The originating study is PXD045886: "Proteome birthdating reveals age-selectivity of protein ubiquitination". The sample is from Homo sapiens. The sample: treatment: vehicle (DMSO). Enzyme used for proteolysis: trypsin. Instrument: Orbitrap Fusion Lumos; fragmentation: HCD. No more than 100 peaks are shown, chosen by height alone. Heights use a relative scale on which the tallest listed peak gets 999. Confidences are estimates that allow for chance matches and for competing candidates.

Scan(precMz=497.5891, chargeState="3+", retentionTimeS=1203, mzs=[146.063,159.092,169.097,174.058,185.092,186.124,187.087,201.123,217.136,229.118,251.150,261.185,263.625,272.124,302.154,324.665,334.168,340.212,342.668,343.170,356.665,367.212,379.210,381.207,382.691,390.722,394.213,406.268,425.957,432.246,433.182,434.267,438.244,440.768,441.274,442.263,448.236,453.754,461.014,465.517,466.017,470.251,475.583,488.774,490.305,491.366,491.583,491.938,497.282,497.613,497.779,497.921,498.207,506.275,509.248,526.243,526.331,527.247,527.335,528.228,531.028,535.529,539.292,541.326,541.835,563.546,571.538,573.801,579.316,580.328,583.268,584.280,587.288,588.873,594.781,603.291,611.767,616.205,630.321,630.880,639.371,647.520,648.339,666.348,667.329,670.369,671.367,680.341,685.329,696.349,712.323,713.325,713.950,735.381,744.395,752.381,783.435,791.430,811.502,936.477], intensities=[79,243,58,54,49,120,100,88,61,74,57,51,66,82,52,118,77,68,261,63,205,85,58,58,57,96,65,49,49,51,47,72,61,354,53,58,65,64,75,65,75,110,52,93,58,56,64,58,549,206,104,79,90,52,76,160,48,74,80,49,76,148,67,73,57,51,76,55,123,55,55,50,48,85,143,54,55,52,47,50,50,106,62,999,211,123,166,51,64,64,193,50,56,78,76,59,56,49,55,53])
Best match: LHQM[Oxidation]WLSWNQK[Label:2H(4)]
Match confidence: high, 99%
Runners-up: none in contention
Modifications: oxidation on M4 and a SILAC label on K11; Chemical formula: C68H95[2H]4N19O17S; Calculated mass: 1489.7438 Da; Share of listed intensity explained: 25%; Bonds covered: 6 of 10; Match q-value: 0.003
Peak assignments: 666.348 = y5 | 159.092 = imm. W | 356.665 = b5²⁺ | 712.323 = b5 | 526.243 = b4 | 579.316 = y4 | 527.247 = b4 iso1 | 263.625 = b4²⁺ | 491.583 = precursor-H2O³⁺ | 648.339 = y5-H2O | 379.210 = b3 | 251.150 = b2 | 261.185 = y2-H2O | 713.325 = b5 iso1